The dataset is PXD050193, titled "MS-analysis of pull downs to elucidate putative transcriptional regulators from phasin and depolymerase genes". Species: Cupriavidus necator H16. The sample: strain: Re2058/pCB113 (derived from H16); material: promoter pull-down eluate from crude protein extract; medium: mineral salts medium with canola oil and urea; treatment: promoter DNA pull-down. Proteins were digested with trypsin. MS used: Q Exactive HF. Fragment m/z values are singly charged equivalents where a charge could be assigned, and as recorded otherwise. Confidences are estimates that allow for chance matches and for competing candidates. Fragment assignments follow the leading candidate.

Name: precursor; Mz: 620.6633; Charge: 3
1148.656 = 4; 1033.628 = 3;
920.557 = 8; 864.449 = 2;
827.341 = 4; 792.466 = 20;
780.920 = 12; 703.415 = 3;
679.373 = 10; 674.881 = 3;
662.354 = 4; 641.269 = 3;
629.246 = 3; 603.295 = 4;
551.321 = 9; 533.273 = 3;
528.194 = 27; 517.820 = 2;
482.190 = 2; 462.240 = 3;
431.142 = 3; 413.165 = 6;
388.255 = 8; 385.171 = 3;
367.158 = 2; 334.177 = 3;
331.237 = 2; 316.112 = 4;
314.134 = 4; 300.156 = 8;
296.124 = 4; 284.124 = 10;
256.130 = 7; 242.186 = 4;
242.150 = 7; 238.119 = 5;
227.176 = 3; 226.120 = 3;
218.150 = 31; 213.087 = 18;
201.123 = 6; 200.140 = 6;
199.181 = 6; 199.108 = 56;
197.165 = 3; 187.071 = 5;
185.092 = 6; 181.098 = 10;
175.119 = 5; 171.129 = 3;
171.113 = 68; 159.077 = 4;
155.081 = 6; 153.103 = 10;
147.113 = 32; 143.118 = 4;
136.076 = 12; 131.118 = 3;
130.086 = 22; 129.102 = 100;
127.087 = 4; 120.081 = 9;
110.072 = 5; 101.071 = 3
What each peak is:
m/z 147.11: y1+
m/z 218.15: y2+
m/z 331.24: y3+
m/z 388.26: y4+
m/z 551.32: y5+
m/z 679.37: y6+
m/z 792.47: y7+
m/z 920.56: y8+
m/z 1033.63: y9+
m/z 1148.66: y10+
m/z 674.88: y12++
m/z 780.92: y14++
m/z 199.11: b2+
m/z 300.16: b3+
m/z 827.34: b8+
m/z 129.10: y1-H2O+
m/z 130.09: y1-NH3+
m/z 200.14: y2-H2O+
m/z 201.12: y2-NH3+
m/z 662.35: y6-NH3+
m/z 181.10: b2-H2O+
m/z 171.11: a2+
m/z 159.08: int DA-CO
m/z 185.09: int PD-CO
m/z 187.07: int DA
m/z 213.09: int PD
m/z 242.15: int IQ
m/z 242.19: int IK
m/z 284.12: int PDA
m/z 296.12: int TPD-H2O
m/z 314.13: int TPD
m/z 316.11: int DAE
m/z 334.18: int YGI
m/z 385.17: int TPDA
m/z 413.17: int PDAE
m/z 431.14: int DAED
m/z 528.19: int PDAED
m/z 101.07: imm Q
m/z 136.08: imm Y
Call: TPTPDAEDIKIQYGIAK
Est. probability: 99%
Elemental formula: C83H134N20O28
Theoretical neutral mass: 1858.9676 Da
Intensity explained: 84%
Backbone bonds with an ion: 13 of 16
From protein: Cell division protein FtsA (ftsA, Q0K6M8)
Position in protein: 248-264